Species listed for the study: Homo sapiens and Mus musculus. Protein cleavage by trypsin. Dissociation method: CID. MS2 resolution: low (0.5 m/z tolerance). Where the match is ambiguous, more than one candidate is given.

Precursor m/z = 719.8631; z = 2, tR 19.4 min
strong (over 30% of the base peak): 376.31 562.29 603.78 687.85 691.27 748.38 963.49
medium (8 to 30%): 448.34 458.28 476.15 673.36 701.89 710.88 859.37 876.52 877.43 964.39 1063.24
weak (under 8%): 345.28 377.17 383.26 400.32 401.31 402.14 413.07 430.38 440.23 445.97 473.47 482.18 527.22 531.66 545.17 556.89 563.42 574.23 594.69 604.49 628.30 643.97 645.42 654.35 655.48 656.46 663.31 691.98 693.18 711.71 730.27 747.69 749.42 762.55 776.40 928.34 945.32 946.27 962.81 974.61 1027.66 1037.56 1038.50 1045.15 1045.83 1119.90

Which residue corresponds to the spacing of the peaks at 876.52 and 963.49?
The separation is 86.97, consistent with serine (S) at residue mass 87.03.

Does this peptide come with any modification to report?
Yes: a TMT 6/10/11-plex tag on K11.

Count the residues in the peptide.
Residue count: 11.

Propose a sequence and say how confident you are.
MTSGVSQGEWK(tmt), probability 0.99

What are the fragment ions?
y1 = 376.31, b5-H2O = 458.28, b5 = 476.15, y2 = 562.29, y2 isotope = 563.42, y9++ = 603.78, b7-H2O or y3-H2O = 673.36, y3 or b7 = 691.27, parent-H2O++ = 710.88, y4 or b8 = 748.38, b9-H2O or y5-NH3 = 859.37, y5 = 876.52, y6 = 963.49, y6 isotope = 964.39, b10 = 1063.24

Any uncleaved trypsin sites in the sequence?
No site was missed.

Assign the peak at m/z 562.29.
Assignment for m/z 562.29: y2, i.e. the last 2 residues (WK), charge 1+.